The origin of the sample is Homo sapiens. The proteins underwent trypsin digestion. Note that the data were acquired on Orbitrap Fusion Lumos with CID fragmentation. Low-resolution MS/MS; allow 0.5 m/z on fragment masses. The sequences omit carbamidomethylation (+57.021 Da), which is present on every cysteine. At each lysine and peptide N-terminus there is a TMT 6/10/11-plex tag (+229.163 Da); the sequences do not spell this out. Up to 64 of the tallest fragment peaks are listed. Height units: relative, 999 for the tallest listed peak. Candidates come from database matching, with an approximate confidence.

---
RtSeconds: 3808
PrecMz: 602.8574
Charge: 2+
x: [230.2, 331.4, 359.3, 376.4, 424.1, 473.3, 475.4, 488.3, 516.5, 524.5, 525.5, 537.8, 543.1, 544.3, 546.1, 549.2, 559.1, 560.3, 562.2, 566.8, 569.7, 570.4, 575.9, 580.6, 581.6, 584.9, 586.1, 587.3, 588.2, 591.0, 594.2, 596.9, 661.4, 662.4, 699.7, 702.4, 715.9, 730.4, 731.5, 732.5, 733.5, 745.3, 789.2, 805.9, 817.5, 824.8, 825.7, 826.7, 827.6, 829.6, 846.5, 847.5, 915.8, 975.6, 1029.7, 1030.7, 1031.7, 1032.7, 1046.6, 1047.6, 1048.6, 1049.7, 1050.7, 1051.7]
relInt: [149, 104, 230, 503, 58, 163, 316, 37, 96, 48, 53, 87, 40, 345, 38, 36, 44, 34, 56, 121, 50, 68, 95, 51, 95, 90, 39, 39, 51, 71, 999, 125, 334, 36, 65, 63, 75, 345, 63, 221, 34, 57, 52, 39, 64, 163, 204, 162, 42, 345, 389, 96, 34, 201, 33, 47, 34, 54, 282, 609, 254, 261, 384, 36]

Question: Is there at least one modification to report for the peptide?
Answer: Nope.

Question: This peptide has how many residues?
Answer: The peptide has 7 residues.

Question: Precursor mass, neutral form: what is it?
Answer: It comes to 1203.700 Da, via (m/z − 1.00728) × 2.

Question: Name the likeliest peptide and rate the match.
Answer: EGGWGLK
Conf.: 0.95

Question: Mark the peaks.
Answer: [(376.4, "y1"), (732.5, "y4"), (846.5, "y6"), (359.3, "b1"), (473.3, "b3"), (829.6, "b6"), (331.4, "a1"), (594.2, "precursor-H2O++"), (733.5, "y4 isotope"), (847.5, "y6 isotope")]

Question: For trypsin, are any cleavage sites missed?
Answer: No missed sites.

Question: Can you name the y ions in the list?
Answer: y1, y4 and y6.

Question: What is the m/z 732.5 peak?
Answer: The ion observed at m/z 732.5 is y4. It represents the last 4 residues (WGLK), charge 1+.